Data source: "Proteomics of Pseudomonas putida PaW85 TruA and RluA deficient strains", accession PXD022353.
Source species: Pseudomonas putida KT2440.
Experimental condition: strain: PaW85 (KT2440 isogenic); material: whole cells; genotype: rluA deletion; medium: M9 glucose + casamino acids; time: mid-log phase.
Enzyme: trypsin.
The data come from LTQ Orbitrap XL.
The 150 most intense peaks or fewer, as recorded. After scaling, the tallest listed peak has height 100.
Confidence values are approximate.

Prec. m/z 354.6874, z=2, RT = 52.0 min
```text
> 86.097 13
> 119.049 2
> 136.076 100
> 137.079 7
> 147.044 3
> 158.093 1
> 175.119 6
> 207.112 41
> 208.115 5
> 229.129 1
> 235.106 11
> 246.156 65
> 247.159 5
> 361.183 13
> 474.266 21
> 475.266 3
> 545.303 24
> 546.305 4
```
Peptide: YANAAAK
Posterior probability: 90%
Modified residues: none | Formula: C31H49N9O10 | Monoisotopic mass: 707.3602 Da | Precursor error: +0.0 ppm | Explained intensity: 67% | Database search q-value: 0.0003 | Measured neutral mass: 707.360 Da
Fragment matches: {"136.08": "immonium Y", "207.11": "a2+", "545.30": "y6+", "474.27": "y5+", "235.11": "b2+", "137.08": "immonium Y isotope", "208.12": "a2+ isotope", "546.31": "y6+ isotope", "475.27": "y5+ isotope"}